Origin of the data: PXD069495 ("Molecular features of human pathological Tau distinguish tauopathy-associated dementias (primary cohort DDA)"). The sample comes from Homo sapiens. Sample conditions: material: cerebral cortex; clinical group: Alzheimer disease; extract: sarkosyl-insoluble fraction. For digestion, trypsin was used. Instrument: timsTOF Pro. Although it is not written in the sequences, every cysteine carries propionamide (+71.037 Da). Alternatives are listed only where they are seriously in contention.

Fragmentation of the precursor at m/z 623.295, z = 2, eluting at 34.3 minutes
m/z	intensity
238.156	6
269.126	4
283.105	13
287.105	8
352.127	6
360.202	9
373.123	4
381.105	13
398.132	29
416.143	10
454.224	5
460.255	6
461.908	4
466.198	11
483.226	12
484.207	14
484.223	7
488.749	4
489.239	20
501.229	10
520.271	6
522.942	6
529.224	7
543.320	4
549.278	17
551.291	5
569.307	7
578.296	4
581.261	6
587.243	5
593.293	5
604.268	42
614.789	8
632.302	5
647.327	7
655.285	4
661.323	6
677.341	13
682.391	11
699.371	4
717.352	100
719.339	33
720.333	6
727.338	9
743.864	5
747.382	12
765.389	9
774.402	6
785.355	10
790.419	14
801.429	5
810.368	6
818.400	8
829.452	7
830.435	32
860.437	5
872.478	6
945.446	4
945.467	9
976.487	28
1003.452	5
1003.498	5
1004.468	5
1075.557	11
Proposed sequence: EGNDILDEANR
Probability: 0.99
Mods: none
Share of listed intensity explained: 40%
Taxon: Homo sapiens
Precursor neutral mass: 1244.575 Da
Labelled peaks: 717.352 is y6, 604.268 is y5, 830.435 is y7, 398.132 is b4-H2O, 489.239 is y4, 283.105 is b3-H2O, 416.143 is b4, 501.229 is a5, 945.467 is y8, 360.202 is y3, 529.224 is b5, 587.243 is y5-NH3